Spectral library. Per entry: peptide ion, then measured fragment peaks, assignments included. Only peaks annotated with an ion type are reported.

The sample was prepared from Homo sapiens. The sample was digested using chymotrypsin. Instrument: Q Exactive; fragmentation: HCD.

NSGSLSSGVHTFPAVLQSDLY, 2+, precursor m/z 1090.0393
  169.10 / 7% (int PA)
  182.08 / 7% (y1)
  201.12 / 7% (int SL)
  202.08 / 23% (b2)
  216.10 / 10% (int QS)
  229.12 / 7% (int DL)
  242.15 / 34% (int LQ)
  259.10 / 7% (b3)
  268.17 / 15% (int PAV)
  295.17 / 25% (y2)
  313.11 / 16% (int QSD-18)
  316.15 / 24% (int SDL)
  328.13 / 17% (b4-18)
  329.18 / 7% (int LQS)
  331.12 / 33% (int QSD)
  346.14 / 19% (b4)
  381.25 / 7% (int PAVL)
  441.21 / 12% (b5-18)
  444.21 / 54% (int LQSD)
  459.22 / 9% (b5)
  509.31 / 9% (int PAVLQ)
  607.27 / 10% (y5-18)
  625.28 / 11% (y5)
  663.31 / 7% (b14-17^2)
  671.82 / 24% (b14^2)
  712.36 / 17% (b15-18^2)
  712.85 / 12% (b15-17^2)
  721.36 / 37% (b15^2)
  738.36 / 12% (y6)
  777.90 / 12% (b16^2)
  841.92 / 7% (b17^2)
  926.43 / 15% (b10)
  933.95 / 7% (b19-18^2)
  942.95 / 8% (b19^2)
  1005.52 / 18% (y9)
  1027.48 / 26% (b11)
  1146.55 / 7% (a12)
  1156.54 / 33% (b12-18)
  1174.55 / 77% (b12)
  1271.60 / 7% (b13)
  1342.64 / 44% (b14)
  1413.72 / 14% (a15)
  1423.70 / 9% (b15-18)
  1424.68 / 15% (b15-17)
  1441.71 / 100% (b15)
  1526.79 / 7% (a16)
  1537.75 / 9% (b16-17)
  1554.79 / 77% (b16)
  1633.82 / 7% (y15)
  1682.85 / 28% (b17)
  1720.84 / 14% (y16)
  1884.90 / 8% (b19)
ID confidence: confident, 99%

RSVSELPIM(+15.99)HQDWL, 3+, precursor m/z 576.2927
  132.10 / 21% (y1)
  159.09 / 31% (imm(W))
  318.18 / 4% (y2)
  343.21 / 4% (b3)
  358.18 / 4% (int PIM(+15.99))
  381.15 / 6% (int HQD)
  412.23 / 4% (b4-18)
  430.24 / 5% (b4)
  528.18 / 4% (int M(+15.99)HQD)
  531.29 / 14% (a5)
  559.28 / 100% (b5)
  623.30 / 4% (int PIM(+15.99)HQ)
  644.37 / 16% (a6)
  647.83 / 4% (b11^2)
  672.37 / 47% (b6)
  705.34 / 27% (b12^2)
  738.32 / 14% (int PIM(+15.99)HQD)
  752.39 / 4% (b7-17)
  798.39 / 4% (b13^2)
  882.50 / 5% (b8)
  965.54 / 4% (b9-64)
  991.50 / 4% (y8-64)
  1029.54 / 6% (b9)
  1055.50 / 7% (y8)
ID confidence: confident, 99%